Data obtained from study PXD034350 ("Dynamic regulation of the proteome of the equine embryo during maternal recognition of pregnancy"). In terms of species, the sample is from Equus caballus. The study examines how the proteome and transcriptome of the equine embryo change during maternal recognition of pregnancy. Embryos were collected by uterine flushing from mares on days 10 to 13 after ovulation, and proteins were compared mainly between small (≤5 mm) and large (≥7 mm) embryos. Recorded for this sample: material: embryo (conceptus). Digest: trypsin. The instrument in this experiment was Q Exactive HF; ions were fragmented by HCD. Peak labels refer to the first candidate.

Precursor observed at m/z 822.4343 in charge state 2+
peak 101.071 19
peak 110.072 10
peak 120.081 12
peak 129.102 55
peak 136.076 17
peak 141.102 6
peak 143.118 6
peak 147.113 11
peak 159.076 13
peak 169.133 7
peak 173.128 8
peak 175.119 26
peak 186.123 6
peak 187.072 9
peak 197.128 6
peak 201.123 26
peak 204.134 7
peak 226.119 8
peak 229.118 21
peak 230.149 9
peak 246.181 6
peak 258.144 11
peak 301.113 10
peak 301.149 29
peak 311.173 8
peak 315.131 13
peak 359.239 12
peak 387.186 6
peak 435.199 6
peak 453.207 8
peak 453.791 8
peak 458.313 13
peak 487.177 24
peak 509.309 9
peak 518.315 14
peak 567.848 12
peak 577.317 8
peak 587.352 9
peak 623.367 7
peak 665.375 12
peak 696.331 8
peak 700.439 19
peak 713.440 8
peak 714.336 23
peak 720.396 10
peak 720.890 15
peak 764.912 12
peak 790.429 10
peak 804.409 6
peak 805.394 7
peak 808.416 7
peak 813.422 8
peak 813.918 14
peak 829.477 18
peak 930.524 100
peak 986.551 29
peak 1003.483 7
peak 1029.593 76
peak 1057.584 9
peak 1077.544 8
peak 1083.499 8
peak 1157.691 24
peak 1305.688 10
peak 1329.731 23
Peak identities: y1 +R = 175.119, y3 +AL = 359.239, y4 +V = 458.313, y5 +E = 587.352, y6 +L = 700.439, y7 +E = 829.477, y8 +T = 930.524, y9 +V = 1029.593, y10 +K = 1157.691, y11 +D[Carbamidomethyl] = 1329.731, y11++ = 665.375, y13++ +AQ = 764.912, b2 +DA = 187.072, b3 +Q = 315.131, b4 +D[Carbamidomethyl] = 487.177, b6 +KV = 714.336, y12-H2O++ = 720.396, y12-NH3++ = 720.890, b6-H2O = 696.331, a2 = 159.076, precursor-H2O++ = 813.422, precursor-NH3++ = 813.918, internal VT-CO = 173.128, internal VT = 201.123, internal EV = 229.118, internal QD[Carbamidomethyl] = 301.113, internal D[Carbamidomethyl]K = 301.149, immonium Q = 101.071
Hits:
- DAQD[Carbamidomethyl]KVTELEVALR: fairly high, 90%
Precursor error: +0.9 ppm
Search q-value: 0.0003
Source protein: Keratin, type II cytoskeletal 8 (KRT8, A0A5F5PVN6)
Taxon: Equus caballus
Observed mass: 1642.854 Da